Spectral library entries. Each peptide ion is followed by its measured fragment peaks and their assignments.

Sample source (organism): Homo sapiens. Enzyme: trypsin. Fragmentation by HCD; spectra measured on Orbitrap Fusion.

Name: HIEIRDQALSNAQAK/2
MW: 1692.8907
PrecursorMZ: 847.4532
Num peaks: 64
129.102 35 y1-H2O
130.086 13 y1-NH3
147.113 23 y1
175.118 10
200.139 10 y2-H2O
218.150 40 y2
223.155 61 a2
251.150 52 b2
328.198 15 y3-H2O
329.181 20 y3-NH3
346.209 18 y3
362.182 17 b3-H2O
380.193 15 b3
417.245 23 y4
531.290 14 y5
538.798 11 b9++
582.315 10 b10++
618.318 32 y6
630.327 12 b11-H2O++
639.333 32 b11++
657.858 11 y12++
660.854 11
674.851 59 b12++
683.367 33
722.381 12 y13++
724.880 13
725.385 13
730.370 15 b13-NH3++
731.405 14 y7
738.880 75 b13++
764.403 29 b6
765.889 12 b14-NH3++
774.397 49 b14++
774.899 51 b14++ M+1
778.921 14 y14++
783.428 30
783.906 11
803.432 9
829.432 29
830.437 55
830.922 9
831.413 8
838.447 28 precursor-H2O++
838.939 100 precursor-NH3++
892.466 12 b7
930.504 12 y9
963.497 17 b8
1041.538 11
1048.592 14 a9
1076.583 36 b9
1163.625 14 b10
1226.609 11
1277.661 23 b11
1297.670 8
1314.715 15 y12
1315.698 15
1320.699 19 a12
1348.699 34 b12
1426.726 13 y13-NH3
1443.756 32 y13
1448.749 10
1476.760 23 b13
1477.752 23 b13 M+1
1548.791 8
Reliability: 0.99